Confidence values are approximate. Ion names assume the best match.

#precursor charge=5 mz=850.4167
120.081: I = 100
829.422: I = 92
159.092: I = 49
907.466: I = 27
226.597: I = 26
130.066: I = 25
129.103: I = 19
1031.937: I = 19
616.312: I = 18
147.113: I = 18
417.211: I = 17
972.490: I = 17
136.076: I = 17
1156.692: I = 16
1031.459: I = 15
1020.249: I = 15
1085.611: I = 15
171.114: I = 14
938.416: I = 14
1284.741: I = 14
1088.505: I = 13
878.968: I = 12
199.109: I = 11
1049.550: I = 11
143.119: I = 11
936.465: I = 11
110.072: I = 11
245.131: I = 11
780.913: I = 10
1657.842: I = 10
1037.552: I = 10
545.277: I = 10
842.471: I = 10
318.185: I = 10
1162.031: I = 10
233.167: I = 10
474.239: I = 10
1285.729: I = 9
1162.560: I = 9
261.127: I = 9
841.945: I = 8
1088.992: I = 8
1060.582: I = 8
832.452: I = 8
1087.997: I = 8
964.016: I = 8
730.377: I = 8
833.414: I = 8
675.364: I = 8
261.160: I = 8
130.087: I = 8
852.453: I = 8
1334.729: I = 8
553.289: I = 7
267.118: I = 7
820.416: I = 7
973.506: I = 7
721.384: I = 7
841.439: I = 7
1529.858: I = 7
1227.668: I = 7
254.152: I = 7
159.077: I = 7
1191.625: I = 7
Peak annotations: 147.113 -> y_1; 972.490 -> y_7; 730.377 -> y_12^2; 780.913 -> y_13^2; 1657.842 -> y_14; 829.422 -> y_14^2; 553.289 -> y_14^3; 878.968 -> y_15^2; 907.466 -> y_16^2; 964.016 -> y_17^2; 1037.552 -> y_18^2; 938.416 -> b_15^2; 1031.459 -> b_16^2; 1087.997 -> b_17^2; 129.103 -> y_1-H2O; 130.087 -> y_1-NH3; 130.066 -> y_2-NH3^2; 721.384 -> y_12-H2O^2; 820.416 -> y_14-H2O^2; 267.118 -> a_2; 143.119 -> internal-GL-CO; 171.114 -> internal-GL; 199.109 -> internal-PT; 233.167 -> internal-LF-CO; 254.152 -> internal-GVP; 261.160 -> internal-LF; 318.185 -> internal-FLG; 110.072 -> H immonium; 120.081 -> F immonium; 136.076 -> Y immonium; 159.092 -> W immonium; 1088.505 -> b_17^2 M+1
Suggested sequence: M[+15.9949]FFEEHEDYKFN[+0.9840]GLAWLFLGVPTSSSLLYKEEFEK
Certainty: 40%
Other possibilities: MFFEEHEDYKFN[+0.9840]GLAW[+15.9949]LFLGVPTSSSLLYKEEFEK [5%]
The doubt is over which residue is modified.
Observed mass: 4247.047 Da

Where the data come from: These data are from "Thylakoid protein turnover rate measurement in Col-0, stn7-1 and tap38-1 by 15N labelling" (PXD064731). Sample source (organism): Arabidopsis thaliana. The sample: strain: Col-0; genotype: wild type; treatment: 15N metabolic labelling. Digest: trypsin. Note that the data were acquired on Orbitrap Exploris 240 with HCD fragmentation.